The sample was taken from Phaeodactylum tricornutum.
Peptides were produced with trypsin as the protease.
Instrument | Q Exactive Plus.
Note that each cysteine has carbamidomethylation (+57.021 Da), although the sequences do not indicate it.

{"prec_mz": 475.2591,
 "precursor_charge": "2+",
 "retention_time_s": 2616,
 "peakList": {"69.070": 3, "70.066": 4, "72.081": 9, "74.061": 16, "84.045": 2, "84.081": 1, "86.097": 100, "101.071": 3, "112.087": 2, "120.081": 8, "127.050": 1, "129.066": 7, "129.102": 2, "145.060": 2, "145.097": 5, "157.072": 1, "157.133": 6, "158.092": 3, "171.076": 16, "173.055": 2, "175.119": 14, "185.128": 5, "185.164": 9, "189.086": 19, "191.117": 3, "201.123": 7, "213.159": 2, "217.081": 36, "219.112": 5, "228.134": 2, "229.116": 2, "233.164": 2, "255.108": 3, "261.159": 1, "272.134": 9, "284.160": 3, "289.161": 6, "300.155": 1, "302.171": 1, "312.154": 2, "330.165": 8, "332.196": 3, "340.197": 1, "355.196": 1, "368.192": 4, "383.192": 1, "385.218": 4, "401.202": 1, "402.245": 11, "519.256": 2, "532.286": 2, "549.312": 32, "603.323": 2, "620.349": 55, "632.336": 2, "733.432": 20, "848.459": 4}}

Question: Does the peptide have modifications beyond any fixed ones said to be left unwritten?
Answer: None.

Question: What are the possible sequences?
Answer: TDIAFLNR
Match confidence: almost certain

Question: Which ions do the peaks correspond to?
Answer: y1 at 175.12, y2 at 289.16, y3 at 402.25, y4 at 549.31, y5 at 620.35, y6 at 733.43, y7 at 848.46, b2 at 217.08, b3 at 330.17, b4 at 401.20, y1-NH3 at 158.09, y2-NH3 at 272.13, y3-NH3 at 385.22, y4-NH3 at 532.29, y5-NH3 at 603.32, b3-H2O at 312.15, b4-H2O at 383.19, a1 at 74.06, a2 at 189.09, a3 at 302.17, int(IA-CO) at 157.13, int(IA) at 185.13, int(AF-CO) at 191.12, int(DI-CO) at 201.12, int(AF) at 219.11, int(LN) at 228.13, int(DI) at 229.12, int(FL-CO) at 233.16, int(FL) at 261.16, int(DIA) at 300.16, int(IAF) at 332.20, imm. L/I at 86.10, imm. R-NH3 at 112.09, imm. F at 120.08

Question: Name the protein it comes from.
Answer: Uncharacterized protein (PTTT1_LOCUS34870, A0A8J9SRC8), residues 1 to 8.

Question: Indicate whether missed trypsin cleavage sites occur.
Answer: Missed sites: 0.

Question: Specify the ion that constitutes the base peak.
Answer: It is imm. L/I at m/z 86.097: the immonium ion of leucine or isoleucine.

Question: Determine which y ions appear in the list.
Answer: y1, y2, y3, y4, y5, y6 and y7.